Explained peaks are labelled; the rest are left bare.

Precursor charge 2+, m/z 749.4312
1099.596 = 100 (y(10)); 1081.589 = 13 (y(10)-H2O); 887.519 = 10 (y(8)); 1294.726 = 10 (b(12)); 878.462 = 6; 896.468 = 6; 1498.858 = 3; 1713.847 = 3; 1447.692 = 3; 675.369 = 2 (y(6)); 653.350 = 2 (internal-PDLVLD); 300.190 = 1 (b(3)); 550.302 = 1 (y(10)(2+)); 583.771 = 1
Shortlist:
1. SVLVPDLVLDKDGK - 90%
PTMs: none
Formula: C67H116N16O22
Precursor mass error: +1.9 ppm
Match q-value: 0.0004
Source protein: Isoleucine--tRNA ligase (ileS, Q182V2)
Residues: 578-591
Neutral mass: 1496.848 Da
Order not shown by the fragments: S1-L3, P5-D6, L7-V8, L9-D12, G13-K14

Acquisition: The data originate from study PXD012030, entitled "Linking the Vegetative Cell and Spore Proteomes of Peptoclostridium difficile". The sample derives from Clostridioides difficile 630. Sample conditions: strain: 630; method: 15N metabolic labelling; ZIC-HILIC fractionation; nanoLC FT-ICR MS/MS. The peptides come from proteins digested with trypsin.